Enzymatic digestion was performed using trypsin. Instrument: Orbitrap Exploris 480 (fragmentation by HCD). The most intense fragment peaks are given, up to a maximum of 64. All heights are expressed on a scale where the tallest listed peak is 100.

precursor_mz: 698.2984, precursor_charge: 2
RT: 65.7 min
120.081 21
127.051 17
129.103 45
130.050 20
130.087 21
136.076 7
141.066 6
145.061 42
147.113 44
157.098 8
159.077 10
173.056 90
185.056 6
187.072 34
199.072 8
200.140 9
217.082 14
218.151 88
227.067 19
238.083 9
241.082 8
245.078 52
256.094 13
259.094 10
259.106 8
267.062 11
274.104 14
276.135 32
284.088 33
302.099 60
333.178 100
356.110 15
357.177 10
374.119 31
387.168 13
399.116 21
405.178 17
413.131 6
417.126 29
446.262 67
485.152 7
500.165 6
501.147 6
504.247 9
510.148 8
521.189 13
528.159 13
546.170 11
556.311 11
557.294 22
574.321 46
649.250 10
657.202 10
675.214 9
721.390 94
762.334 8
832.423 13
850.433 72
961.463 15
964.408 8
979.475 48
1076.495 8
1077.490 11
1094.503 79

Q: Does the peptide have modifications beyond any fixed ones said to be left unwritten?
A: No, there is none to report.

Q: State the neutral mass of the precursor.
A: 1394.582 Da, calculated as (m/z − 1.00728) × 2.

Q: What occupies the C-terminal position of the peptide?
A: K = lysine.

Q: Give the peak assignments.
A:
147.11	y_1
218.15	y_2
333.18	y_3
446.26	y_4
574.32	y_5
721.39	y_6
850.43	y_7
979.48	y_8
1094.50	y_9
173.06	b_2
302.10	b_3
417.13	b_4
546.17	b_5
675.21	b_6
129.10	y_1-H2O
130.09	y_1-NH3
200.14	y_2-H2O
556.31	y_5-H2O
557.29	y_5-NH3
832.42	y_7-H2O
961.46	y_8-H2O
1076.50	y_9-H2O
284.09	b_3-H2O
399.12	b_4-H2O
528.16	b_5-H2O
657.20	b_6-H2O
145.06	a_2
274.10	a_3
159.08	int. GE-CO
187.07	int. GE
217.08	int. ED-CO
227.07	int. ED-H2O
241.08	int. EE-H2O
245.08	int. ED
259.09	int. EE
276.14	int. FQ
356.11	int. EDE-H2O
357.18	int. QID
374.12	int. EDE
387.17	int. EFQ-H2O
405.18	int. EFQ
504.25	int. FQID
521.19	int. DEEF
120.08	imm. F
1077.49	y_9-H2O isotope

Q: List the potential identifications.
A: DGEDEEFQIDAK - 0.99

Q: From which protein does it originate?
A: Guanine nucleotide-binding protein-like NSN1 (NSN1, Q9M8Z5), residues 561 to 572; it is shared, with other genes numbering 3.

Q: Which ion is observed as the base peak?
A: The signal at m/z 333.178 is annotated y_3: the last 3 residues (DAK), charge 1+.